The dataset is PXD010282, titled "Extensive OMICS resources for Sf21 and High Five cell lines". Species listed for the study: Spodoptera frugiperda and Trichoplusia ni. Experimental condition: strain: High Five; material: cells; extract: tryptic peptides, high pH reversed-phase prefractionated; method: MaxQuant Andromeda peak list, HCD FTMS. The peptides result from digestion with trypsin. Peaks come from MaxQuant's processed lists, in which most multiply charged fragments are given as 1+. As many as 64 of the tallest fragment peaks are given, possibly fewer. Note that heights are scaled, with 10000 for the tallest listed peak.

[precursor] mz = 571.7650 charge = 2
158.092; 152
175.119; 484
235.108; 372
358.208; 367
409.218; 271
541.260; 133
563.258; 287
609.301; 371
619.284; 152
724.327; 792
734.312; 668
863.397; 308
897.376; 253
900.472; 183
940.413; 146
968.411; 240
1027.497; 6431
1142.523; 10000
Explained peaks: y1 +R = 175.12 | y3 +YA = 409.22 | y5 +AE = 609.30 | y6 +D = 724.33 | y8 +FR = 1027.50 | b6 = 734.31 | b7 +Y = 897.38 | b8 +A = 968.41 | y1-NH3 = 158.09 | y7-NH3 = 863.40 | a2 = 235.11 | a8 = 940.41 | precursor-NH3++ = 563.26 | precursor = 1142.52
Sequence: DFRDAEYAR (almost certain, 99%)
Modifications: none
Theoretical neutral mass: 1141.5152 Da
Bonds covered: 6 of 8
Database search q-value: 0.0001
Protein: Ribosome assembly factor mrt4 (LOC113496324, A0A7E5VSL1)
Protein positions: 118-126
Precursor neutral mass: 1141.515 Da